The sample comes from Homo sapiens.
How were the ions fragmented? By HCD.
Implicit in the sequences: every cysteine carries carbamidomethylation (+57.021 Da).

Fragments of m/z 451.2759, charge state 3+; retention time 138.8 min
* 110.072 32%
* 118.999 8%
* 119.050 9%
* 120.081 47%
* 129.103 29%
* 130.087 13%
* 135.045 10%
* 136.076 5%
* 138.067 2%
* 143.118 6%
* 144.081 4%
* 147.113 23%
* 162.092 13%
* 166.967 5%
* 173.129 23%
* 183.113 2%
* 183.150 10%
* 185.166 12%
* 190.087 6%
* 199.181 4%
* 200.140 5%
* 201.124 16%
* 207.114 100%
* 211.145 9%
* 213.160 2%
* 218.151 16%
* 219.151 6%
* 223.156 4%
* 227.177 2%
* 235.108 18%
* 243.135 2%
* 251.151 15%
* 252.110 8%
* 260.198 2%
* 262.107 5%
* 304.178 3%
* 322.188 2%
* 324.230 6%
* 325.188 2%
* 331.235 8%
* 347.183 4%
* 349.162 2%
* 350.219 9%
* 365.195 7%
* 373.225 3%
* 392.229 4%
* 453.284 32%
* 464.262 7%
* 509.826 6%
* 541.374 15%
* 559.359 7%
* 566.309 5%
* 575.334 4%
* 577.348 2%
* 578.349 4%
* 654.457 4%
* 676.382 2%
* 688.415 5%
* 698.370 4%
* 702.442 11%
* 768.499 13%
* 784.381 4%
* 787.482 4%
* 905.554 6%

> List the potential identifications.
SFVIHNLPIIAK
How sure: secure

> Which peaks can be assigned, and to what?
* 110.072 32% Imm-H
* 118.999 8% ?
* 119.050 9% ?
* 120.081 47% Imm-F
* 129.103 29% y1-H2O
* 130.087 13% y1-NH3
* 135.045 10% ?
* 136.076 5% ?
* 138.067 2% ?
* 143.118 6% ?
* 144.081 4% ?
* 147.113 23% y1
* 162.092 13% ?
* 166.967 5% ?
* 173.129 23% ?
* 183.113 2% ?
* 183.150 10% int. LP-CO
* 185.166 12% int. VI-CO
* 190.087 6% ?
* 199.181 4% int. II-CO
* 200.140 5% y2-H2O
* 201.124 16% y2-NH3
* 207.114 100% a2
* 211.145 9% int. LP
* 213.160 2% int. VI
* 218.151 16% y2
* 219.151 6% ?
* 223.156 4% int. IH-CO
* 227.177 2% int. II
* 235.108 18% b2
* 243.135 2% ?
* 251.151 15% int. IH
* 252.110 8% int. HN
* 260.198 2% ?
* 262.107 5% ?
* 304.178 3% ?
* 322.188 2% ?
* 324.230 6% int. LPI
* 325.188 2% int. NLP
* 331.235 8% y3
* 347.183 4% ?
* 349.162 2% ?
* 350.219 9% int. VIH
* 365.195 7% int. IHN
* 373.225 3% ?
* 392.229 4% ?
* 453.284 32% y8^2+
* 464.262 7% int. VIHN
* 509.826 6% y9^2+
* 541.374 15% y5
* 559.359 7% y10^2+
* 566.309 5% b5-H2O
* 575.334 4% ?
* 577.348 2% ?
* 578.349 4% ?
* 654.457 4% y6
* 676.382 2% ?
* 688.415 5% ?
* 698.370 4% b6
* 702.442 11% ?
* 768.499 13% y7
* 784.381 4% ?
* 787.482 4% ?
* 905.554 6% y8

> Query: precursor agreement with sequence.
Error +2.6 ppm vs. calculated m/z 451.2747.

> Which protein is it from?
Selenide, water dikinase 2 (SEPHS2, Q99611), residues 338 to 349.